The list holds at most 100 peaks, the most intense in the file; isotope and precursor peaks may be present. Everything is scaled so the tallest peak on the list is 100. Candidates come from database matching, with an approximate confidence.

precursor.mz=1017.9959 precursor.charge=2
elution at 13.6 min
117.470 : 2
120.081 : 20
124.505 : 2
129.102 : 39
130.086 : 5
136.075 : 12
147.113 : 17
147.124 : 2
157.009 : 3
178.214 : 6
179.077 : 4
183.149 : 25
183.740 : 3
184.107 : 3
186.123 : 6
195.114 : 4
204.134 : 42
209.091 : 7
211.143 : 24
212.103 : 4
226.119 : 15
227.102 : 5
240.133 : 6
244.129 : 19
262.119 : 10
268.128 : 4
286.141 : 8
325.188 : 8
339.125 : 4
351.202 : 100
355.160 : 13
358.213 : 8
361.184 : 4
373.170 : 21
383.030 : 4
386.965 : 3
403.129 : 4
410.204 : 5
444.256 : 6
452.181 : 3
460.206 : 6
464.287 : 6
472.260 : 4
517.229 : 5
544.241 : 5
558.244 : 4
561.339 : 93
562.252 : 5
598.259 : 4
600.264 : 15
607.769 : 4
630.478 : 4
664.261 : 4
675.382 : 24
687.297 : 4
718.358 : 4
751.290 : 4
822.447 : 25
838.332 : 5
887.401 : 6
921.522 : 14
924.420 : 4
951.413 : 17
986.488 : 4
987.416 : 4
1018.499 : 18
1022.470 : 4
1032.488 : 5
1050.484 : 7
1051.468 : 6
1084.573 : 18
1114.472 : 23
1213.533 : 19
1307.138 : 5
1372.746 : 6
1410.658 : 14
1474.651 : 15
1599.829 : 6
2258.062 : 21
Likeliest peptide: DKESGM[Oxidation]SSLYVFNPIFGK
Confidence in the match: 99%
Monoisotopic mass: 2033.9768 Da
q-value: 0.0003
Precursor neutral mass: 2033.977 Da
Residues the ladder does not order: D1-K2
Peak annotations:
120.08,imm. F
129.10,y1-H2O
130.09,y1-NH3
136.08,imm. Y
147.11,y1
183.15,internal-PI-CO
184.11,internal-NP-CO
186.12,y2-H2O
204.13,y2
211.14,internal-PI
212.10,internal-NP
226.12,b2-H2O
227.10,b2-NH3
244.13,b2
262.12,internal-FN
325.19,internal-NPI
351.20,y3
355.16,b3-H2O
358.21,internal-PIF
361.18,internal-VFN
373.17,b3
410.20,internal-YVF
460.21,b4
464.29,y4
517.23,b5
561.34,y5
598.26,b11-H2O^2
600.26,b6-CH4SO
664.26,b6
675.38,y6
687.30,b7-CH4SO
751.29,b7
822.45,y7
838.33,b8
921.52,y8
951.41,b9
1084.57,y9
1114.47,b10
1213.53,b11
1410.66,b13-CH4SO
1474.65,b13

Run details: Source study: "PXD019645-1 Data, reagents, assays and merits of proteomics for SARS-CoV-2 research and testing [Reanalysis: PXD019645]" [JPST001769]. The enzyme used for digestion was trypsin. Acquisition was done on Orbitrap Fusion Lumos.